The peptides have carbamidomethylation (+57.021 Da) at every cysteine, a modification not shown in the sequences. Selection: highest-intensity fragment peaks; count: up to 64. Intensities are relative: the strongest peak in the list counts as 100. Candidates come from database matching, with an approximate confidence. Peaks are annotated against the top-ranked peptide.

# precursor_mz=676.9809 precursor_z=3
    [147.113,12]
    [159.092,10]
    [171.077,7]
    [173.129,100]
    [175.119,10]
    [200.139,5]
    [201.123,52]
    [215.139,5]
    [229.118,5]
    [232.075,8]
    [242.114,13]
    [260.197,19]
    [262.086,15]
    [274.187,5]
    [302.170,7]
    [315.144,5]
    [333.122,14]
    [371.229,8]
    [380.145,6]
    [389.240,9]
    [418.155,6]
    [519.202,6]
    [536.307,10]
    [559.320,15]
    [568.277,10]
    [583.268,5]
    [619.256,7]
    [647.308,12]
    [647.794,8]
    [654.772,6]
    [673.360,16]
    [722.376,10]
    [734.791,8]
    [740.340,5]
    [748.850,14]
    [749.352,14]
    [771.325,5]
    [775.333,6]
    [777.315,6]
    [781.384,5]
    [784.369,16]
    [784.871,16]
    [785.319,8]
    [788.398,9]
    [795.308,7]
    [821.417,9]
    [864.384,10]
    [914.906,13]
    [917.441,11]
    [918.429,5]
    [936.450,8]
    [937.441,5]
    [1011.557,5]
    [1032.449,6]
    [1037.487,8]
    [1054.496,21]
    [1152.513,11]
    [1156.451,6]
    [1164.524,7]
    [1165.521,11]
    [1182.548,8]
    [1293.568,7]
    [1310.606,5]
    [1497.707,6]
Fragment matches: y1 at 147.113, y2 at 260.197, y3 at 389.240, y4 at 536.307, y6 at 788.398, y7 at 917.441, y8 at 1054.496, y9 at 1182.548, y10 at 1310.606, y11^2 at 748.850, y12^2 at 784.369, y13^2 at 864.384, y14^2 at 914.906, b2 at 201.123, b3 at 302.170, y3-18 at 371.229, y9-17 at 1165.521, y9-17^2 at 583.268, y11-17^2 at 740.340, a2 at 173.129, int LT at 215.139, int CA at 232.075, int TC at 262.086, int WQ at 315.144, int TCA at 333.122, int CAW at 418.155, int TCAW at 519.202, W immonium at 159.092, y11^2+i at 749.352, y12^2+i at 784.871
Peptide call: SLTCAWQQHEDHFELK [confident]
Calculated monoisotopic mass: 2027.9160 Da
Bond coverage: 13 of 15
Protein: Trimethyllysine dioxygenase, mitochondrial (TMLHE, Q9NVH6)
Species: Homo sapiens
Precursor neutral mass: 2027.921 Da
Order not shown by the fragments: S1-L2, D11-H12

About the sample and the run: The specimen is from Homo sapiens. Paclitaxel-arrested 293T cells lysed, anti-FLAG immunoprecipitation, SDS-PAGE, in-gel tryptic digestion; nano-LC C18 120 min gradient, Q Exactive HF-X DDA, ion trap CID MS/MS; Sequest HT/Proteome Discoverer and SAINT scoring. Protease used: trypsin. Fragmented by HCD.